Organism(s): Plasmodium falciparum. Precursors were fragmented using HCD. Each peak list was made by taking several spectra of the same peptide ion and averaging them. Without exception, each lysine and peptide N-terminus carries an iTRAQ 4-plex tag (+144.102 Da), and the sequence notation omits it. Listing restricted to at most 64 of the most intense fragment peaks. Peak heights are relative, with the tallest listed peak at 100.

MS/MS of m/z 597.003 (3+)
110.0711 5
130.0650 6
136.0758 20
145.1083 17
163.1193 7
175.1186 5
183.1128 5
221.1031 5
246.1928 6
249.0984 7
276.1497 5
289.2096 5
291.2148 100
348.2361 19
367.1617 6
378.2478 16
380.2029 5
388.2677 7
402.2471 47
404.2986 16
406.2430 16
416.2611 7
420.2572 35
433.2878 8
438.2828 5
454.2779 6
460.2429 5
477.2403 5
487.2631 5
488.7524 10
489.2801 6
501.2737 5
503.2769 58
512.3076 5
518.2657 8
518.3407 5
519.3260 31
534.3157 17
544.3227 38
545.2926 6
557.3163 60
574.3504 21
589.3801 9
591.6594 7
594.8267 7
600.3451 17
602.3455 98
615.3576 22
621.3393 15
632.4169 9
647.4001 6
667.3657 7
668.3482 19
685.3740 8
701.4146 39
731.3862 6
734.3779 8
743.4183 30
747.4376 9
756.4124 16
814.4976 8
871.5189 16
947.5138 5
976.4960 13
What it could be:
1. LSAQAQVAEDILDK | 99%
PTMs: only the fixed ones; Chemical formula: C72[13C]6H133N19[15N]2O26; Calculated mass: 1787.9873 Da; Matched intensity: 28%
Labelled peaks:
110.0711 5 ?
130.0650 6 ?
136.0758 20 ?
145.1083 17 cleaved tag
163.1193 7 ?
175.1186 5 ?
183.1128 5 ?
221.1031 5 ?
246.1928 6 ?
249.0984 7 ?
276.1497 5 ?
289.2096 5 ?
291.2148 100 y1
348.2361 19 ?
367.1617 6 ?
378.2478 16 ?
380.2029 5 ?
388.2677 7 a3
402.2471 47 ?
404.2986 16 ?
406.2430 16 y2
416.2611 7 b3
420.2572 35 ?
433.2878 8 ?
438.2828 5 ?
454.2779 6 ?
460.2429 5 ?
477.2403 5 ?
487.2631 5 ?
488.7524 10 ?
489.2801 6 ?
501.2737 5 ?
503.2769 58 ?
512.3076 5 ?
518.2657 8 ?
518.3407 5 ?
519.3260 31 y3
534.3157 17 ?
544.3227 38 b4
545.2926 6 ?
557.3163 60 ?
574.3504 21 ?
589.3801 9 ?
591.6594 7 ?
594.8267 7 ?
600.3451 17 ?
602.3455 98 ?
615.3576 22 b5
621.3393 15 ?
632.4169 9 y4
647.4001 6 ?
667.3657 7 ?
668.3482 19 ?
685.3740 8 ?
701.4146 39 ?
731.3862 6 ?
734.3779 8 ?
743.4183 30 b6
747.4376 9 y5
756.4124 16 ?
814.4976 8 ?
871.5189 16 ?
947.5138 5 y7
976.4960 13 ?